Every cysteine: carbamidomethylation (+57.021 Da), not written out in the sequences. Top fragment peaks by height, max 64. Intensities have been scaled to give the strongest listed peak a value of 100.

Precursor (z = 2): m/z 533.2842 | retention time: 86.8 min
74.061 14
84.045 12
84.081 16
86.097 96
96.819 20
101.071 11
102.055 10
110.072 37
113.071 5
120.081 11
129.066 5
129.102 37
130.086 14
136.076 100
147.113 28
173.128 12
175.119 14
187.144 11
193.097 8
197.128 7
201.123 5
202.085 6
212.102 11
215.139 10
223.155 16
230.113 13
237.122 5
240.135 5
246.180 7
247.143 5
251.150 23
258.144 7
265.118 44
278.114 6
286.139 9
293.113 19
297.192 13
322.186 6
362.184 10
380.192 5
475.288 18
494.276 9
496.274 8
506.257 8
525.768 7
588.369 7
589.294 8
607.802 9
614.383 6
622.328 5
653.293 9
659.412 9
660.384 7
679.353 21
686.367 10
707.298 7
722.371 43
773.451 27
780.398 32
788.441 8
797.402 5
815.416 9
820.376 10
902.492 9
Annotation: y1 +K at 147.113, y2 +V at 246.180, y6 at 686.367, y7 +E at 815.416, b2 +HL at 251.150, b3 +E at 380.192, b6 +PDD at 707.298, b7 +L at 820.376, y1-18 at 129.102, y1-17 at 130.086, y7-18 at 797.402, b3-18 at 362.184, a2 at 223.155, immonium E-18 at 84.045, immonium K-17 at 84.081, immonium L/I at 86.097, immonium E at 102.055, immonium H at 110.072
Assignment: HLEPDDLVK
Match confidence: firm
Alternative assignments: n/a
Formula: C47H76N12O16
Error: +3.4 ppm
Matched intensity: 36%
Cleavages seen: 5 of 8
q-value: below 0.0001
Probable second peptide in the scan: DGLTGQATFR, charge 2, m/z 533.27; its peaks: y1 at 175.119, b3 at 286.139, y2 at 322.186, y5 at 622.328, y6 at 679.353, y7 at 780.398

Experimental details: Recorded for this sample: organism: Synechococcus; treatment: cyanophage infection. Protease for the digest: trypsin. The instrument in this experiment was Q Exactive; ions were fragmented by HCD.